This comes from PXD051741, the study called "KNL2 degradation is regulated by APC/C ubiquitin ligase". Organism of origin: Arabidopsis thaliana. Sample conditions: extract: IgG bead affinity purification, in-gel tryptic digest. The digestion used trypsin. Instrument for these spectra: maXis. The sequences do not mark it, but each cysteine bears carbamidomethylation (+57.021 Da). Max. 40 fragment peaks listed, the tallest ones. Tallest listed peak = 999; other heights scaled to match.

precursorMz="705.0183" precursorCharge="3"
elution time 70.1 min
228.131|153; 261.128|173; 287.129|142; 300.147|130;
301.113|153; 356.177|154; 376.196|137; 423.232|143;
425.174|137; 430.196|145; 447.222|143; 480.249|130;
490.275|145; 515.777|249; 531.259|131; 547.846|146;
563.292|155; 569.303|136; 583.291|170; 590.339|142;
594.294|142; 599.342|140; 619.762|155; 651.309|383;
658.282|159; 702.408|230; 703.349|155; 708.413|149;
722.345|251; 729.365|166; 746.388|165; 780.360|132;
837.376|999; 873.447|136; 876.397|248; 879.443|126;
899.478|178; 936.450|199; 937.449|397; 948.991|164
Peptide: QNLAATFVNAFVN[Deamidated]AGFGQDK, probability 90%
Modified residues: deamidation on N13; Molecular formula: C95H141N25O30; Theoretical neutral mass: 2112.0276 Da; Error: +2.6 ppm; Bonds covered: 8 of 19; Species: Arabidopsis thaliana; Observed mass: 2112.033 Da; Order not fixed by the main ion series: Q1-L3, A4-F7, V8-F11, G17-K20
Assigned peaks: int GQD 301.113 | y4-NH3 430.196 | y4 447.222 | b5-H2O 480.249 | y5 594.294 | y6 651.309 | y7 722.345 | b7-NH3 729.365 | b7 746.388 | y8 837.376 | y17++ 879.443 | y9 936.450